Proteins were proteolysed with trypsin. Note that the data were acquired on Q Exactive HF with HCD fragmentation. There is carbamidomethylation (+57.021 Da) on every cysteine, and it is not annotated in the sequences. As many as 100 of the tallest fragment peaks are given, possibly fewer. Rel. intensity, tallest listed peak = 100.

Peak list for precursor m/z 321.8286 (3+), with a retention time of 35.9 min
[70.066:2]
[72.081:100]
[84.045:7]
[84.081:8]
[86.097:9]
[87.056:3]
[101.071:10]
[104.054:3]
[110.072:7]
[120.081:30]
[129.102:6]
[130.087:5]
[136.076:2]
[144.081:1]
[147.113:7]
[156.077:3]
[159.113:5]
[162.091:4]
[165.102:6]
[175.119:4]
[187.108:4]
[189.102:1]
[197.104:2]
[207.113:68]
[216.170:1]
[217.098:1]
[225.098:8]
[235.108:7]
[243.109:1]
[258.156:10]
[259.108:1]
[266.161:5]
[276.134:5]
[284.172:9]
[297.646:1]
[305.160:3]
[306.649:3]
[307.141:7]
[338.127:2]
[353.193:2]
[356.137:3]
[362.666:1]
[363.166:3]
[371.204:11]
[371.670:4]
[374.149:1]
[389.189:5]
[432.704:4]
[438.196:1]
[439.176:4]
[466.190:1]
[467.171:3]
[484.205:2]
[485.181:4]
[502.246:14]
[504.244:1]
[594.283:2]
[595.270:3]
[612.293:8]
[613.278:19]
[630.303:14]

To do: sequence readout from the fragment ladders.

The precursor is at m/z 321.8286, its charge is 3+, and its neutral mass is 962.464 Da.

Stepping through the y ions from the C-terminus, beginning from water plus a proton (19.018):
y1 147.113: +128.095 = K
y2 284.172: +137.059 = H
y3 371.204: +87.032 = S
y4 502.246: +131.042 = M
y5 630.303: +128.057 = Q
What is left from the last y ion to MH+: 333.17 = unidentified residues

That gives (333.17 Da)QMSHK; these steps do not settle the rest.

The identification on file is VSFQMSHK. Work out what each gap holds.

333.17 = VSF (calculated 333.169)
The whole peptide comes to 962.464 Da, against 962.464 measured.

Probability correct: 99%
Annotation: [(147.113, "y1+"), (284.172, "y2+"), (371.204, "y3+"), (502.246, "y4+"), (630.303, "y5+"), (389.189, "y6++"), (432.704, "y7++"), (187.108, "b2+"), (129.102, "y1-H2O+"), (130.087, "y1-NH3+"), (266.161, "y2-H2O+"), (353.193, "y3-H2O+"), (612.293, "y5-H2O+"), (613.278, "y5-NH3+"), (306.649, "y5-H2O++"), (307.141, "y5-NH3++"), (159.113, "a2+"), (197.104, "internal-SH-CO"), (207.113, "internal-SF-CO"), (217.098, "internal-SF-H2O"), (225.098, "internal-SH"), (235.108, "internal-SF"), (276.134, "internal-FQ"), (338.127, "internal-MSH-H2O"), (356.137, "internal-MSH"), (363.166, "internal-SFQ"), (72.081, "imm. V"), (84.045, "imm. Q-NH3"), (84.081, "imm. K-NH3"), (101.071, "imm. Q"), (104.054, "imm. M"), (110.072, "imm. H"), (120.081, "imm. F")]